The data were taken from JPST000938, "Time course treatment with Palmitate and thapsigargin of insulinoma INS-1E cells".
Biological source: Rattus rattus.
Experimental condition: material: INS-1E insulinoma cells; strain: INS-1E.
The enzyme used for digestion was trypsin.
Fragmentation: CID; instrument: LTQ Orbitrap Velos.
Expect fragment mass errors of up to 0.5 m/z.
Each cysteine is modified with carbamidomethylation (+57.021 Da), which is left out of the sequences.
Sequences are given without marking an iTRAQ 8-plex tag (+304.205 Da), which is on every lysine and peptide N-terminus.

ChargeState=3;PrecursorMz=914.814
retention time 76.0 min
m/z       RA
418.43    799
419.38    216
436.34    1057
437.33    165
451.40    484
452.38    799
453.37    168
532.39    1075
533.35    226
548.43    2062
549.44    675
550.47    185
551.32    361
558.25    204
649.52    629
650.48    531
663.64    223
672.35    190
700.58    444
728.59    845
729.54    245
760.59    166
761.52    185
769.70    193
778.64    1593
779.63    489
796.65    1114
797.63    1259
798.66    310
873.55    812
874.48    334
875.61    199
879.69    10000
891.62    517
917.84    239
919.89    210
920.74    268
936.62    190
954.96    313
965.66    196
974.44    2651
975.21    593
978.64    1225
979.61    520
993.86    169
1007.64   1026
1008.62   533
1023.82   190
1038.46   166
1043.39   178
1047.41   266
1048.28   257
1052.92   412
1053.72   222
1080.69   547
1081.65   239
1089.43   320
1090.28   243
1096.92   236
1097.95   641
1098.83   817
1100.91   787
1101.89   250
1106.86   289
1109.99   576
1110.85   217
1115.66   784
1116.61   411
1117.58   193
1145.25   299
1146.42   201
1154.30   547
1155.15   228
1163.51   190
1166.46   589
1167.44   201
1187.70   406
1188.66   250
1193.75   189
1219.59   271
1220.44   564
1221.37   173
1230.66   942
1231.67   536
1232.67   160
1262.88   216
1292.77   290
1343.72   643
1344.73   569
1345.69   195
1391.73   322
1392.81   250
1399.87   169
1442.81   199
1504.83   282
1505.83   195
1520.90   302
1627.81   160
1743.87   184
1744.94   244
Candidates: unidentified
Precursor neutral mass: 2741.420 Da